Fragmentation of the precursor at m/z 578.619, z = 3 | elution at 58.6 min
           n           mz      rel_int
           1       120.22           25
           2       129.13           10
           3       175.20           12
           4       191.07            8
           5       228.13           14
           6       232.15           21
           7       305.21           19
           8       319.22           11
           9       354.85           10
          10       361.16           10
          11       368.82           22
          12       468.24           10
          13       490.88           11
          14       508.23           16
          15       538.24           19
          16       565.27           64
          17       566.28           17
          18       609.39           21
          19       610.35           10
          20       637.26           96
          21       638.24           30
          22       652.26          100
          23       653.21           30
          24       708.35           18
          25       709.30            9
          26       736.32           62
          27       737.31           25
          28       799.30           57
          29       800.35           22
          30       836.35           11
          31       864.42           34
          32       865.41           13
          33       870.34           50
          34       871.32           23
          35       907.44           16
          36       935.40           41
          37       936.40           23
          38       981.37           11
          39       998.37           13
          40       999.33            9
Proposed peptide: RW(diox)YVVQAFSGFEGR
Est. probability: 85%
Molecular formula: C80H112N22O22
Theoretical neutral mass: 1732.8322 Da
Cleavages seen: 11 of 13
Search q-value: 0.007
Order not fixed by the main ion series: R1-Y3
Peak assignments: 129.13 -> a1, 175.20 -> y1, 232.15 -> y2, 319.22 -> b4^2+, 361.16 -> y3, 368.82 -> b5^2+, 468.24 -> b7^2+, 490.88 -> y9-H2O^2+, 508.23 -> y4, 538.24 -> b3, 565.27 -> y5, 566.28 -> y5 isotope, 637.26 -> b4, 638.24 -> b4 isotope, 652.26 -> y6, 653.21 -> y6 isotope, 708.35 -> a5, 736.32 -> b5, 737.31 -> b5 isotope, 799.30 -> y7, 800.35 -> y7 isotope, 836.35 -> a6, 864.42 -> b6, 865.41 -> b6 isotope, 870.34 -> y8, 871.32 -> y8 isotope, 935.40 -> b7, 936.40 -> b7 isotope, 981.37 -> y9-NH3, 998.37 -> y9, 999.33 -> y9 isotope

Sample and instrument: Proteolytic enzyme: trypsin. Acquisition details: instrument Orbitrap Fusion, fragmentation HCD. Fragment tolerance: 0.5 m/z.